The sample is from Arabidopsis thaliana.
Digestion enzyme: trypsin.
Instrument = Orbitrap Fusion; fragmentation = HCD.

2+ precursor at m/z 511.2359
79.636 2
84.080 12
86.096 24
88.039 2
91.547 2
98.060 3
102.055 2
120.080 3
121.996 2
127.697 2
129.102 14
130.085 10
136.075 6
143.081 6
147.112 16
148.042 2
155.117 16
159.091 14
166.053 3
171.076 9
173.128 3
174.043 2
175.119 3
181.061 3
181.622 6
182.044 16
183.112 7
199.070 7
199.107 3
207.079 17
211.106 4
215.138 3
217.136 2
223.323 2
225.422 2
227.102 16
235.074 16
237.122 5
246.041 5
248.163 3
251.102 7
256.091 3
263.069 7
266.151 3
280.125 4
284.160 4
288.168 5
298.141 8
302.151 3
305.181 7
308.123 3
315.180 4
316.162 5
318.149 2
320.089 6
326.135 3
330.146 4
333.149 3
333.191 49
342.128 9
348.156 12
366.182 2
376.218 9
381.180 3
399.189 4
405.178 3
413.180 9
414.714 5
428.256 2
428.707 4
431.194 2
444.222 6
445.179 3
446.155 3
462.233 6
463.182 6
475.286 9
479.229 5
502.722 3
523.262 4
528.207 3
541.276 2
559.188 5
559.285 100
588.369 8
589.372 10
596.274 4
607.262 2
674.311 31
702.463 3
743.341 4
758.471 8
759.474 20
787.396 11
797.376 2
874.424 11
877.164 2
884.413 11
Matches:
- M[Oxidation]SIDPEWK (prob. 99%)
Chemical formula: C45H68N10O15S
Backbone bonds with an ion: 7 of 7
Order not shown by the fragments: none
Annotated peaks: 559.285 is y(4), 333.191 is y(2), 674.311 is y(5), 86.096 is imm(L/I), 207.079 is a(2), 227.102 is internal PE, 235.074 is b(2), 147.112 is y(1), 159.091 is imm(W), 129.102 is y(1)-18, 84.080 is imm(K-17), 348.156 is b(3), 874.424 is y(7), 787.396 is y(6), 130.085 is y(1)-17, 342.128 is internal DPE, 413.180 is internal PEW, 171.076 is b(2)-64, 463.182 is b(4), 444.222 is y(3)-18, 462.233 is y(3), 316.162 is y(2)-17, 284.160 is b(3)-64, 330.146 is b(3)-18, 315.180 is y(2)-18, 199.107 is internal PE-28, 502.722 is p-17^2+, 528.207 is internal DPEW, 102.055 is imm(E), 541.276 is y(4)-18, 88.039 is imm(D)